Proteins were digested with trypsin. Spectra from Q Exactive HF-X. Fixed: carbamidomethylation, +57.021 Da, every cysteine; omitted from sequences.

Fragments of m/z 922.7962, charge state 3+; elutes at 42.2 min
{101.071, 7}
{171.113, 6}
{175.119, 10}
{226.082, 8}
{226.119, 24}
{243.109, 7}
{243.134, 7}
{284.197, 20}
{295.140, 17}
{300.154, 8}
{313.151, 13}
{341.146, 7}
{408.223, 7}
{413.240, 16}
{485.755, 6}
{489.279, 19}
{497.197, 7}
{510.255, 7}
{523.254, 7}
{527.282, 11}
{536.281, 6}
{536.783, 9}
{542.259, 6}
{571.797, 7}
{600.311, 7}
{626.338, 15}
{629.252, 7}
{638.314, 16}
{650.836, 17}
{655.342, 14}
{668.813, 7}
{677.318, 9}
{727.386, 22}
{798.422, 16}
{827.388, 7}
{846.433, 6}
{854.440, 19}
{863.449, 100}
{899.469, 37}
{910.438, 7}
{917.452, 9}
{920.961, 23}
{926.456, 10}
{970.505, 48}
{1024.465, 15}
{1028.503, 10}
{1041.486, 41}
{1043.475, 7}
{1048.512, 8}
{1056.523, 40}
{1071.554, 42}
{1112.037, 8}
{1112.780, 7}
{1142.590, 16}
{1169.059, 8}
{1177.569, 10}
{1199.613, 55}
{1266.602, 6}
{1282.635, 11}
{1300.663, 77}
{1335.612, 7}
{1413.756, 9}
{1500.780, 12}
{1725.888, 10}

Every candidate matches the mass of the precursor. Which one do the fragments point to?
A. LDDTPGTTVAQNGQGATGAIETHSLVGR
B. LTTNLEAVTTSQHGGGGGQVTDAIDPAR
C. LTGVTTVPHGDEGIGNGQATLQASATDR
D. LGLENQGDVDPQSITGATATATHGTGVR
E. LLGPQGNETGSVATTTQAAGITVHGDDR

D
Ion types: b and y; matched: 1 for A, 6 for B, 1 for C, 32 for D and 2 for E.

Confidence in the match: firm
Ion assignments: 101.071: imm(Q) | 171.113: b2 | 175.119: y1 | 226.119: PQ internal | 243.109: NQ internal | 243.134: LE internal | 284.197: b3 | 295.140: PQS-H2O internal | 300.154: GLE internal | 313.151: PQS internal | 341.146: DPQ internal | 413.240: b4 | 485.755: y10 2+ | 489.279: y5 | 510.255: b5-NH3 | 527.282: b5 | 536.281: y11 2+ | 571.797: y12 2+ | 600.311: y13 2+ | 626.338: y6 | 638.314: b6-NH3 | 650.836: y14 2+ | 655.342: b6 | 727.386: y7 | 798.422: y8 | 827.388: b8 | 854.440: y18-H2O 2+ | 863.449: y18 2+ | 899.469: y9 | 920.961: y19 2+ | 926.456: b9 | 970.505: y10 | 1024.465: b10-NH3 | 1041.486: b10 | 1056.523: y22 2+ | 1071.554: y11 | 1112.037: y23-NH3 2+ | 1142.590: y12 | 1169.059: y24-NH3 2+ | 1177.569: y24 2+ | 1199.613: y13 | 1266.602: b12 | 1300.663: y14 | 1335.612: b13-H2O | 1413.756: y15 | 1500.780: y16 | 1725.888: y18